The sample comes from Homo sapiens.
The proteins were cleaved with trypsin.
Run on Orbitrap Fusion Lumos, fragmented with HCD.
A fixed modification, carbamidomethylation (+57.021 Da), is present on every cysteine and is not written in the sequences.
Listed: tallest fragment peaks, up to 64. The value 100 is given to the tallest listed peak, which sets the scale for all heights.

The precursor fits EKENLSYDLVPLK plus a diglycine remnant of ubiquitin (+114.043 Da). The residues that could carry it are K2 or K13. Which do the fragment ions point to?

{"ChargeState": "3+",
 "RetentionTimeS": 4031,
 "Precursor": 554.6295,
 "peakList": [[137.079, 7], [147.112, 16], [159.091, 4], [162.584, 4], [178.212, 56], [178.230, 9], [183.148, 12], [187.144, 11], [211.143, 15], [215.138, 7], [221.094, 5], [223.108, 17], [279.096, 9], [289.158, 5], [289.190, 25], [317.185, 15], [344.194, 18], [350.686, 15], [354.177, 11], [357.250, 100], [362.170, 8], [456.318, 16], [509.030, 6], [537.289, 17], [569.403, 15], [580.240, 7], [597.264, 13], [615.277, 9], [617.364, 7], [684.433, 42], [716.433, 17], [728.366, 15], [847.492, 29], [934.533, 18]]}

It is K2, and not K13, that fits y3 at 357.250, y6 at 684.433 and y7 at 847.492. Position of the modification: K2. Written out: EK(+114.04)ENLSYDLVPLK.

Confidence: 99%
Peaks accounted for: {"147.11": "y1", "357.25": "y3", "456.32": "y4", "569.40": "y5", "684.43": "y6", "847.49": "y7", "934.53": "y8", "615.28": "b4", "728.37": "b5", "354.18": "b2-H2O", "597.26": "b4-H2O", "344.19": "a2", "183.15": "PL-CO internal", "211.14": "PL internal", "279.10": "YD internal"}